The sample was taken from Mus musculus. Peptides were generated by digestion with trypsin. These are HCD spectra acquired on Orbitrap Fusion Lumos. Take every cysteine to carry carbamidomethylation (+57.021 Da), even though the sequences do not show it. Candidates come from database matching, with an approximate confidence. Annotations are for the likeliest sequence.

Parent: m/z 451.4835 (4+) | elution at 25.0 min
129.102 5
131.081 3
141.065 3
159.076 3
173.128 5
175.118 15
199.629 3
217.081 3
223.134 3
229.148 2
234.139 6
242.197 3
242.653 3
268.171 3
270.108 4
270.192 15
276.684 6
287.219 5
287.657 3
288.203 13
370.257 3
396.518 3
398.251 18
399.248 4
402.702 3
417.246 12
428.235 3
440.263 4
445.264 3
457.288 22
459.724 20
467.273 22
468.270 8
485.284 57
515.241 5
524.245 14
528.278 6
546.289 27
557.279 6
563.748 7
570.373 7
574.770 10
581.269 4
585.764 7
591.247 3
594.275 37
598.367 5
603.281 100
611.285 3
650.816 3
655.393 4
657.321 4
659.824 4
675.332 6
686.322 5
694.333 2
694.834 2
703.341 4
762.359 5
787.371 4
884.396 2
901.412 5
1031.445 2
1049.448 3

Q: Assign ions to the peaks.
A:
175.118 y1 +R
445.264 y3 +NR
223.134 y3 2+
287.657 y4 2+ +E
402.702 y6 2+ +TE
459.724 y7 2+ +N
524.245 y8 2+ +E
574.770 y9 2+ +T
603.281 y10 2+ +G
659.824 y11 2+ +I
270.192 b2 +RL
398.251 b3 +Q
199.629 b3 2+
485.284 b4 +S
598.367 b5 +I
655.393 b6 +G
428.235 y3-NH3
557.279 y4-NH3
686.322 y5-NH3
787.371 y6-NH3
901.412 y7-NH3
515.241 y8-H2O 2+
594.275 y10-H2O 2+
650.816 y11-H2O 2+
694.333 y12-H2O 2+
467.273 b4-H2O
234.139 b4-H2O 2+
242.197 a2
370.257 a3
457.288 a4
570.373 a5
131.081 internal GT-CO
141.065 internal GT-H2O
159.076 internal GT
694.834 y12-H2O 2+ isotope

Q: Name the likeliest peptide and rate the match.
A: RLQSIGTENTEENRR
How sure: 99%

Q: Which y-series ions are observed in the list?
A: y1, y3, y4, y6, y7, y8, y9, y10 and y11.

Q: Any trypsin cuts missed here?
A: 2, located after R1 and R14.

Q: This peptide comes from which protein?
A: Fructose-bisphosphate aldolase A (Aldoa, P05064), residues 43 to 57 (other genes whose proteins hold it: 2).

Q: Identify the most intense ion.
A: m/z 603.281 is assigned as y10 2+, that is, the last 10 residues (GTENTEENRR), charge 2+.